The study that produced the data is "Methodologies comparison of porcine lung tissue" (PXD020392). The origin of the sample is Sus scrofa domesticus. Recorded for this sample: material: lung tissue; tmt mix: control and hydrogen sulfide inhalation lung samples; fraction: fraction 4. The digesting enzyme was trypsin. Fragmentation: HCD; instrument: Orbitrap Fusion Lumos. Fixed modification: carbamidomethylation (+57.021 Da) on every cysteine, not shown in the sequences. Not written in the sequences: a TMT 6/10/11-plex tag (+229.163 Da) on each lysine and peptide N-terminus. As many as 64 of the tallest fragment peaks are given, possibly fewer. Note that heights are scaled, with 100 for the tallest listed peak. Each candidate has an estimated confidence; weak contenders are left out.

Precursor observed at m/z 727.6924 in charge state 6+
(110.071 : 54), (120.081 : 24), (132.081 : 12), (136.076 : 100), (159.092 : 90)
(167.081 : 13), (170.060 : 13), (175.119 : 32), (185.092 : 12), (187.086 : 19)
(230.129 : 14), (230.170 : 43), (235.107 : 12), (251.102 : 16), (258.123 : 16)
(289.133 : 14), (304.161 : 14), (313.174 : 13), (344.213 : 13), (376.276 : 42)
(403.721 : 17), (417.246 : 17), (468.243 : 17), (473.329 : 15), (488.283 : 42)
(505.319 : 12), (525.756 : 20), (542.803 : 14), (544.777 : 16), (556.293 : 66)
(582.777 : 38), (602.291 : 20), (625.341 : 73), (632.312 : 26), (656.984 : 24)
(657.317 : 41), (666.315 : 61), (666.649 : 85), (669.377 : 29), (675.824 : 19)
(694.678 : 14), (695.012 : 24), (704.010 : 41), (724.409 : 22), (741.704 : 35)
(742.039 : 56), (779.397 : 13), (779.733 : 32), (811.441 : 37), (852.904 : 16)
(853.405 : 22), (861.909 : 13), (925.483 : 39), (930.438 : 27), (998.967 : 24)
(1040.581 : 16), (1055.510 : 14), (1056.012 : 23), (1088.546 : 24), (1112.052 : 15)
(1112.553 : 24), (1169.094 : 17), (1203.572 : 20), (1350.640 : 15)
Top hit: NPDLHEDNVTEQTHHIIIPSYAAWFDYNSVHAIER, probability 99%
Modifications: only the fixed ones | Elemental formula: C193[13C]4H287N52[15N]O60 | Theoretical neutral mass: 4360.1140 Da | Mass error: -0.8 ppm | Bond coverage: 25 of 34 | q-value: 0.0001 | Neutral mass: 4360.111 Da | Order not shown by the fragments: P2-D3, T10-T13, P19-W24
Fragment matches: imm Y (136.08), imm W (159.09), b15^3 13C (666.65), y5 (625.34), b3 (556.29), b15^3 (666.32), b17^3 13C (742.04), imm H (110.07), intact tag (230.17), y4 (488.28), b16^3 (704.01), y8 (925.48), b8^2 (582.78), y7 (811.44), b17^3 (741.70), y1 (175.12), b18^3 13C (779.73), b4 (669.38), b14^2 (930.44), b9^2 (632.31), b17^2 13C (1112.55), b15^2 (998.97), imm F (120.08), y9 (1088.55), b16^2 13C (1056.01), b13-17^2 (853.41), y6 (724.41), b7^2 (525.76), y10 (1203.57), y10^2 (602.29), y11^2 (675.82), b6^2 (468.24), b5^2 (403.72), y3 (417.25), b13-18^2 (852.90), internal SY (251.10), y9^2 (544.78), internal AW (258.12), y11 (1350.64), b17^2 (1112.05), internal AW-28 (230.13), y2 (304.16), b16^2 (1055.51), internal PS-18 (167.08), b1 (344.21), b13^2 (861.91), y5^2 (313.17), b18^3 (779.40), internal YA (235.11), internal PS (185.09)